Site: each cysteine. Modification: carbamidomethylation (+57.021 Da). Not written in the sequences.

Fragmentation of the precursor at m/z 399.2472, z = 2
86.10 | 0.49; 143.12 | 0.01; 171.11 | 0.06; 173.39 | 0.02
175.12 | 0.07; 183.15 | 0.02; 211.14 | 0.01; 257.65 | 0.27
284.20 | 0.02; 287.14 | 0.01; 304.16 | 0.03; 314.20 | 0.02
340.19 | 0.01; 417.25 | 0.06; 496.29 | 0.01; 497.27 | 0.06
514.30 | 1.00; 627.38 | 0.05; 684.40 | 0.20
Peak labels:
mz,ion
175.12,y1 +R
304.16,y2 +E
417.25,y3 +L
514.30,y4 +P
257.65,y4 2+
627.38,y5 +I
314.20,y5 2+
684.40,y6 +G
171.11,b2 +LG
284.20,b3 +I
287.14,y2-NH3
496.29,y4-H2O
497.27,y4-NH3
143.12,a2
183.15,int. IP-CO
211.14,int. IP
340.19,int. PLE
86.10,imm. L/I
Ranking:
#1 LGIPLER: 99%
Molecular formula: C36H64N10O10
Monoisotopic mass: 796.4807 Da
Precursor error: -1.1 ppm
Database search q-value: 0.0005
Order taken from the database: none

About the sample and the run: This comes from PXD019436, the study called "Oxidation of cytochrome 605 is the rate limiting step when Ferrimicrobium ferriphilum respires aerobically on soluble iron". The material is from Ferrimicrobium acidiphilum DSM 19497. Sample details: run type: fraction series; strain: DSM 19497; material: cells; fraction: basic reverse phase fraction 09. Protein digestion was performed with trypsin. Spectra were recorded on Orbitrap Fusion using HCD fragmentation.